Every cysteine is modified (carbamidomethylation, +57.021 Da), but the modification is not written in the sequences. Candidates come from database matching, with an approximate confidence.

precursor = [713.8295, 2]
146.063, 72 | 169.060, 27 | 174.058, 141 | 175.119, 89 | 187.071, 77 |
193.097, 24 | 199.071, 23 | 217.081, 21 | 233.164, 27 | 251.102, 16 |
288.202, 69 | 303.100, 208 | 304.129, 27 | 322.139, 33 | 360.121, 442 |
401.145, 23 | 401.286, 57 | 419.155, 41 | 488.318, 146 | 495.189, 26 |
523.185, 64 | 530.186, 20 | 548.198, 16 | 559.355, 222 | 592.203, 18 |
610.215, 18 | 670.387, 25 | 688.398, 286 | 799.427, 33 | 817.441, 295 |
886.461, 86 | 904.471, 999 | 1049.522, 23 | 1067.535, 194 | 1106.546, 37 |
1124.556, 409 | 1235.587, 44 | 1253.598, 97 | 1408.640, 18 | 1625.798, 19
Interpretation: (ac)-MEGYSEEASLLR 99%
Theoretical neutral mass: 1425.6446 Da | Bond coverage: 11 of 11 | Protein: Synaptopodin (SYNPO, Q8N3V7) | Organism: Homo sapiens | Precursor neutral mass: 1425.644 Da
Peaks accounted for:
146.063, 72 = a1 | 169.060, 27 = int(EG-H2O) | 174.058, 141 = b1 | 175.119, 89 = y1 | 187.071, 77 = int(EG) |
193.097, 24 = ? | 199.071, 23 = int(SE-H2O) | 217.081, 21 = int(SE) | 233.164, 27 = ? | 251.102, 16 = int(YS) |
288.202, 69 = y2 | 303.100, 208 = b2 | 304.129, 27 = ? | 322.139, 33 = ? | 360.121, 442 = b3 |
401.145, 23 = ? | 401.286, 57 = y3 | 419.155, 41 = ? | 488.318, 146 = y4 | 495.189, 26 = a4 |
523.185, 64 = b4 | 530.186, 20 = ? | 548.198, 16 = ? | 559.355, 222 = y5 | 592.203, 18 = b5-H2O |
610.215, 18 = b5 | 670.387, 25 = y6-H2O | 688.398, 286 = y6 | 799.427, 33 = y7-H2O | 817.441, 295 = y7 |
886.461, 86 = y8-H2O | 904.471, 999 = y8 | 1049.522, 23 = y9-H2O | 1067.535, 194 = y9 | 1106.546, 37 = y10-H2O |
1124.556, 409 = y10 | 1235.587, 44 = y11-H2O | 1253.598, 97 = y11 | 1408.640, 18 = ? | 1625.798, 19 = ?

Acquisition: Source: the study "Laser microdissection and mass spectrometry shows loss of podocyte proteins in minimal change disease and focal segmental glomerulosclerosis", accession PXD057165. The sample was prepared from Homo sapiens. The enzyme used for digestion was trypsin. Analysis was carried out on Q Exactive.